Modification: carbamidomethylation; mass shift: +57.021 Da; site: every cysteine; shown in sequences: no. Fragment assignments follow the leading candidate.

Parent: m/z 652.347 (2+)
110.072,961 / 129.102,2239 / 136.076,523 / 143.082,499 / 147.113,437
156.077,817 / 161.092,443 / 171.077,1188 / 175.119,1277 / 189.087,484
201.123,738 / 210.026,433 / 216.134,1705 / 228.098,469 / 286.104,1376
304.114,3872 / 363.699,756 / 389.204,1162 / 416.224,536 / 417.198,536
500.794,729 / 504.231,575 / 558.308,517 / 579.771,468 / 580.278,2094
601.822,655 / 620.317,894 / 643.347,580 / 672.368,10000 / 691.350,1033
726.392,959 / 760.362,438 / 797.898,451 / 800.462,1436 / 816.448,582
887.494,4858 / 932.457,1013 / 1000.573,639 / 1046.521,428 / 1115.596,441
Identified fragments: 672.368 [y6]; 887.494 [y8]; 304.114 [b3]; 216.134 [internal SK]; 800.462 [y7]; 286.104 [b3-H2O]; 175.119 [y1]; 171.077 [b2-H2O]; 389.204 [a4]; 201.123 [internal IS]; 500.794 [y9²⁺]; 601.822 [y11²⁺]; 1000.573 [y9]; 643.347 [precursor-H2O²⁺]; 504.231 [b5]; 417.198 [b4]; 558.308 [y10²⁺]; 189.087 [b2]; 161.092 [a2]; 1115.596 [y10]
Possible sequences:
- TSN[+0.9840]ISKPGTLER	confident
Modifications: deamidation on N3
Formula: C54H94N16O21
Monoisotopic mass: 1302.6779 Da
Bond coverage: 7 of 11
Source protein: C-type mannose receptor 2 (MRC2, Q9UBG0)
Protein positions: 138-149
Taxon: Homo sapiens
Measured neutral mass: 1302.679 Da
Order taken from the database: P7-E11

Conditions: Sample from Homo sapiens. Conditions of this sample: material: lung tissue; clinical group: lung adenocarcinoma tumor; method: nanoLC-MS/MS, Q Exactive Plus, data-dependent, label-free. The peptides result from digestion with trypsin. Which fragmentation method? HCD.